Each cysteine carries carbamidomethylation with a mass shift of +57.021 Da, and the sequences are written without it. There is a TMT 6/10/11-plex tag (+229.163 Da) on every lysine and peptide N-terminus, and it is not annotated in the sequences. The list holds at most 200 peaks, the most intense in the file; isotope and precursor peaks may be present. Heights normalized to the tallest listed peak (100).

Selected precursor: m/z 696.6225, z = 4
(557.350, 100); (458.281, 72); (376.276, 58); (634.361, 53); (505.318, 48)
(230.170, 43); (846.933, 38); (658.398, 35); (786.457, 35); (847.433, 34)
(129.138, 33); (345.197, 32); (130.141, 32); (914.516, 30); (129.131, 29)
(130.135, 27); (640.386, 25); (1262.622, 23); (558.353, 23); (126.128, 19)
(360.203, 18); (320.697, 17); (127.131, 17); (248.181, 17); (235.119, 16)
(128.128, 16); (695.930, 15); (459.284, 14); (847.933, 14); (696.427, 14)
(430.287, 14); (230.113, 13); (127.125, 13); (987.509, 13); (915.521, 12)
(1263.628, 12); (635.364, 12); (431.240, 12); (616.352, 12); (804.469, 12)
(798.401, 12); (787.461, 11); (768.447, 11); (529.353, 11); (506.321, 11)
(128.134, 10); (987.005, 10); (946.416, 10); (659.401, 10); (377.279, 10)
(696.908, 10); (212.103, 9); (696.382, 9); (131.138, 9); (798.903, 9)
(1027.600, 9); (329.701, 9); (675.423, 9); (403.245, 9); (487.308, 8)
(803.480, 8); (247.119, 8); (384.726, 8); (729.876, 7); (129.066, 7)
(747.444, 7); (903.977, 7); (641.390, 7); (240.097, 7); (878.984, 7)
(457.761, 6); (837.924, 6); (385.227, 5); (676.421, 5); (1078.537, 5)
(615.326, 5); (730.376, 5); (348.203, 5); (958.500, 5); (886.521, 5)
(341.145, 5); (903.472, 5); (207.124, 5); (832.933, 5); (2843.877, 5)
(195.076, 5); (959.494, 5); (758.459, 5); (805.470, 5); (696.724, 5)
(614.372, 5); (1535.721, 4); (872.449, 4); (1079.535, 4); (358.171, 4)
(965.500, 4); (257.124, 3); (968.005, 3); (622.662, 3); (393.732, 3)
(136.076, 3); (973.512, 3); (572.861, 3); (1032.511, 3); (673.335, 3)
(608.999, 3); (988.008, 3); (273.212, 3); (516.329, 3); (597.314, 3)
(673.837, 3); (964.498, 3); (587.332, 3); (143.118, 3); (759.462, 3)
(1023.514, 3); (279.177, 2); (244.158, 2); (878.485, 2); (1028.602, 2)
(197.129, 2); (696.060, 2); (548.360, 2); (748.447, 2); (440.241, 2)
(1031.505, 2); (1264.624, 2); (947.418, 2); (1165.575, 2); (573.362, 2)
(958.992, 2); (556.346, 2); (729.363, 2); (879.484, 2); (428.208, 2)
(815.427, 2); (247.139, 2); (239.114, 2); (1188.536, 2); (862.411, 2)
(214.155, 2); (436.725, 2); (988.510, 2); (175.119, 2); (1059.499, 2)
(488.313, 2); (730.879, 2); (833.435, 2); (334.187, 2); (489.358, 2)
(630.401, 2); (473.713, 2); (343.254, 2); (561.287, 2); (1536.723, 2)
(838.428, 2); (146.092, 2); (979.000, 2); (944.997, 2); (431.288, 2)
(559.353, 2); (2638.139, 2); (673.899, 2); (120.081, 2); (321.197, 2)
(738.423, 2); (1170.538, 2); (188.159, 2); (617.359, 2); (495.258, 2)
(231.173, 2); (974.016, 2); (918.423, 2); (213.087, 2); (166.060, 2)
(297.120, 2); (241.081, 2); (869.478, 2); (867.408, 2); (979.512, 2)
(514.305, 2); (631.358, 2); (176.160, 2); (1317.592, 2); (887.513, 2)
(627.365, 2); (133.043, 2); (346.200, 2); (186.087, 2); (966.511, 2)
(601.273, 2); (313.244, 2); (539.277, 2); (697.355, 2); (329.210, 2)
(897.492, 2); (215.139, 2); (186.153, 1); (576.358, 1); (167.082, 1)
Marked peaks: {"126.13": "reporter ion", "127.13": "reporter ion", "127.13": "reporter ion", "128.13": "reporter ion", "128.13": "reporter ion", "129.13": "reporter ion", "129.14": "reporter ion", "130.14": "reporter ion", "130.14": "reporter ion", "131.14": "reporter ion", "133.04": "imm. C(cam)", "207.12": "PH-CO internal", "212.10": "TQ-H2O internal", "230.11": "TQ internal", "230.17": "tag ion", "231.17": "tag ion isotope", "235.12": "PH internal", "244.16": "y2-H2O 2+", "257.12": "QQ internal", "345.20": "b1", "346.20": "b1 isotope", "348.20": "LPH internal", "358.17": "TQQ internal", "376.28": "y1", "377.28": "y1 isotope", "393.73": "y5-H2O 2+", "430.29": "a2", "431.29": "a2 isotope", "458.28": "b2", "459.28": "b2 isotope", "487.31": "y2-H2O", "488.31": "y2-H2O isotope", "505.32": "y2", "506.32": "y2 isotope", "529.35": "a3", "557.35": "b3", "558.35": "b3 isotope", "559.35": "b3 2nd isotope", "616.35": "y3-H2O", "617.36": "y3-H2O isotope", "630.40": "a4", "631.36": "b9 2+", "634.36": "y3", "635.36": "y3 isotope", "640.39": "b4-H2O", "641.39": "b4-H2O isotope", "658.40": "b4", "659.40": "b4 isotope", "747.44": "y4", "748.45": "y4 isotope", "758.46": "a5", "759.46": "a5 isotope", "768.45": "b5-H2O", "786.46": "b5", "787.46": "b5 isotope", "804.47": "y5", "805.47": "y5 isotope", "886.52": "a6", "897.49": "b6-NH3", "914.52": "b6", "915.52": "b6 isotope", "964.50": "y6", "1027.60": "b7", "1028.60": "b7 isotope", "1078.54": "y7", "1079.54": "y7 isotope", "1165.58": "y8", "1262.62": "y9", "1263.63": "y9 isotope", "1264.62": "y9 2nd isotope"}
Peptide call: DLVTQQLPHLM(ox)PSNCGLEEK
ID confidence: 90%
Modifications: oxidation on M11
Calculated monoisotopic mass: 2782.4399 Da
Precursor mass error: +7.5 ppm
Intensity explained: 64%
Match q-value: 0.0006
Neutral mass: 2782.461 Da
Residues whose order the peaks leave open: P8-H9, L10-M11

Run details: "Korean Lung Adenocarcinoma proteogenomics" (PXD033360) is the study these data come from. Derived from Homo sapiens. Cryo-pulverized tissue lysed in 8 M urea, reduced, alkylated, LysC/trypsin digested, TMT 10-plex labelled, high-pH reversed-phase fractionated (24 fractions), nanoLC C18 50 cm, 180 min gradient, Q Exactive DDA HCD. Sample conditions: material: lung tissue; clinical group: never-smoker lung adenocarcinoma without EGFR or ALK alteration; extract: tryptic peptides, high-pH reversed-phase fraction, global proteome; fraction: 23. Proteins were cut into peptides with trypsin. MS instrument: Q Exactive | fragmentation: HCD.